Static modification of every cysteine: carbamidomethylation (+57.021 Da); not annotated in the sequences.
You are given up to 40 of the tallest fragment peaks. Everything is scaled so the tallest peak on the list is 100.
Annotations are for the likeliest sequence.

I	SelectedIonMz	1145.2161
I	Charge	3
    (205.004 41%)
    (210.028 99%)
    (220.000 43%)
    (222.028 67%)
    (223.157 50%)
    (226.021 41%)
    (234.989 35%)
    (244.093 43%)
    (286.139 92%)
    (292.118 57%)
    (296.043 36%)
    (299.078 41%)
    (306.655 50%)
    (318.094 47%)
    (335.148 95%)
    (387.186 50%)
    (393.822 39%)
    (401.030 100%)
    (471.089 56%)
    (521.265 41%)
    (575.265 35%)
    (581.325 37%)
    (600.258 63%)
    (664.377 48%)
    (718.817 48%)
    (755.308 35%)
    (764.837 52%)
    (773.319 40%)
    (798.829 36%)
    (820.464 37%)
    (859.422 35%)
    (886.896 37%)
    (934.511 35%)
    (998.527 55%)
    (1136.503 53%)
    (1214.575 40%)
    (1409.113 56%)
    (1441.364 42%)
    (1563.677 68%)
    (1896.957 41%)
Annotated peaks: 223.157 (a(2)), 335.148 (y(2)), 664.377 (b(6)), 764.837 (y(12)++), 886.896 (y(14)++)
Top candidate: HINSVLAGDQDIGDLLPFPTDTFQLFDECR
Certainty: tentative, 60%

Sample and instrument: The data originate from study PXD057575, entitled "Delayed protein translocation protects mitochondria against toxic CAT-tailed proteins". Organism: Saccharomyces cerevisiae. Experimental condition: material: cells; treatment: GFP-Trap pull-down of NS-mtGFP; medium: SLac-Ura with 0.5% galactose; time: 20 h growth; extract: on-bead tryptic digest. Digest: trypsin. MS/MS acquired on impact II. Processing: isotope clusters collapsed and converted to charge 1; other peaks left as measured.